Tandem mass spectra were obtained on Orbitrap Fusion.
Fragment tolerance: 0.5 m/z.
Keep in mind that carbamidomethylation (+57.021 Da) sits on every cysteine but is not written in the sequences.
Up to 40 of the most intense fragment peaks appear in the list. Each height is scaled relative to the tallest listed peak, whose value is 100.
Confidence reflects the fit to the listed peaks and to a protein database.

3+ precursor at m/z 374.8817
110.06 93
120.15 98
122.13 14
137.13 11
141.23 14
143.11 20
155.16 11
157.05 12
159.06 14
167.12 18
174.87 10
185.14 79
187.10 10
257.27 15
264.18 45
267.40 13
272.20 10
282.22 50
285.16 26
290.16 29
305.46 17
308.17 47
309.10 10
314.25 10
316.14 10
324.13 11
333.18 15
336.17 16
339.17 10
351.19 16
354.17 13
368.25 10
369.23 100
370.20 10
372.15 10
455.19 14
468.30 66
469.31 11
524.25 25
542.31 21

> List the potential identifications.
- GIHFSIVSPR[+10.0083] (prob. 99%)

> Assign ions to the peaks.
imm. H (110.06), imm. F (120.15), a2 (143.11), y1-H2O (167.12), y1 (185.14), y2-H2O (264.18), y2 (282.22), b3-H2O (290.16), b3 (308.17), y3-H2O (351.19), y3 (369.23), y3 isotope (370.20), b4 (455.19), y4 (468.30), y4 isotope (469.31), b5-H2O or y9-H2O++ (524.25), b5 (542.31)

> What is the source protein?
Mediator of RNA polymerase II transcription subunit 25 (MED25, Q71SY5), residues 177 to 186.

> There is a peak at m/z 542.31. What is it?
At m/z 542.31 the ion is b5, which denotes the first 5 residues (GIHFS), charge 1+.

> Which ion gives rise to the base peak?
The peak at m/z 369.23 is y3: the last 3 residues (SPR), charge 1+.